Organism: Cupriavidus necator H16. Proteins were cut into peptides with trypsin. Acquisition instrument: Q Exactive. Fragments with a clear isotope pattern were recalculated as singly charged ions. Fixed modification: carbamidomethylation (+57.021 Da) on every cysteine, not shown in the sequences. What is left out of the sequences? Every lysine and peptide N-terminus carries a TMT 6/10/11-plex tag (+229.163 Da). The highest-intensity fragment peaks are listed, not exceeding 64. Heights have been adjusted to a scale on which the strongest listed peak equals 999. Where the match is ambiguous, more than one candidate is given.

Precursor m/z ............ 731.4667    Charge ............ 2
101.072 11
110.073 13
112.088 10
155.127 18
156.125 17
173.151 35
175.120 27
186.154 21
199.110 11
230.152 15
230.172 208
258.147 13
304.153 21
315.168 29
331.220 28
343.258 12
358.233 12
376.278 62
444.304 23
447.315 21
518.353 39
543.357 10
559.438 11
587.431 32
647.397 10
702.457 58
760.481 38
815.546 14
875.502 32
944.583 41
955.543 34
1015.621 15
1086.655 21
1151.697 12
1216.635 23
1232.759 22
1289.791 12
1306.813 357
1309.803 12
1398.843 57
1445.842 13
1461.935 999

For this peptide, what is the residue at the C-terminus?
K (lysine).

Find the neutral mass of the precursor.
1460.919 Da. Working: subtract the proton mass 1.00728 from the m/z, then multiply by 2.

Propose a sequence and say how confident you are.
KDLEAAK [99%]

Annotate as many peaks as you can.
376.278 (y1 +K); 447.315 (y2 +A); 518.353 (y3 +A); 647.397 (y4 +E); 760.481 (y5 +L); 875.502 (y6 +D); 587.431 (b1 +K); 702.457 (b2 +D); 815.546 (b3 +L); 944.583 (b4 +E); 1015.621 (b5 +A); 1086.655 (b6 +A); 559.438 (a1); 1461.935 (prec); 230.172 (tag ion)

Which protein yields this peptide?
ABC-type transporter, periplasmic component: HAAT family (livK1, Q0K8G3), residues 185 to 191.

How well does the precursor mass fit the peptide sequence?
The theoretical value, m/z 731.4658, yields a relative error of +1.2 ppm.

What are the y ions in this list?
y1, y2, y3, y4, y5 and y6.